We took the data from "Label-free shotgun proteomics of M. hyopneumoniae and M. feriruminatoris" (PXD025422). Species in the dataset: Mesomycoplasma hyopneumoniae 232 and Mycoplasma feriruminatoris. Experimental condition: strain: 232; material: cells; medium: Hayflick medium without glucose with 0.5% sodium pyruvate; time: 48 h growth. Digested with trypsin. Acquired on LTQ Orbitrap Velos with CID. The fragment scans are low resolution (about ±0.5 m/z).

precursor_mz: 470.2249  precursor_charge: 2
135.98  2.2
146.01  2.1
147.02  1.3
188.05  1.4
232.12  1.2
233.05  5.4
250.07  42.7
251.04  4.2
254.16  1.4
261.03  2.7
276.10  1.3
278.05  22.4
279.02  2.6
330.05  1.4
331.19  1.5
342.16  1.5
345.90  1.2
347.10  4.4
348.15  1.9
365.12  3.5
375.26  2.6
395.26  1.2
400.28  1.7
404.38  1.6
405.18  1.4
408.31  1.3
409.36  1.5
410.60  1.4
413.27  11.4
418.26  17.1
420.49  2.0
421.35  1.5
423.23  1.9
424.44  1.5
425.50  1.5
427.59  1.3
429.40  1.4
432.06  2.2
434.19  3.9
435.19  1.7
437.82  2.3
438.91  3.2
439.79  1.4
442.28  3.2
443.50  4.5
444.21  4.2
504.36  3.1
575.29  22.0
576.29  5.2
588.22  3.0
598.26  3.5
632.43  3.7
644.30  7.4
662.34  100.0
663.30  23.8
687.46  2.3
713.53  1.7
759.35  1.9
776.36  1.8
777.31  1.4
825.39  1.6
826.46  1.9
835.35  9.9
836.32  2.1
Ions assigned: 375.26: y3, 504.36: y4, 575.29: y5, 662.34: y6, 413.27: y7++, 278.05: b2, 365.12: b3, 644.30: y6-H2O, 261.03: b2-NH3, 347.10: b3-H2O, 418.26: b4-H2O, 250.07: a2, 135.98: Imm-Y, 576.29: y5 isotope, 663.30: y6 isotope
Proposed sequence: NYSAEVEK, probability 0.99
Modified residues: none; Calculated monoisotopic mass: 938.4345 Da; Precursor error: +0.8 ppm; Cleavages seen: 5 of 7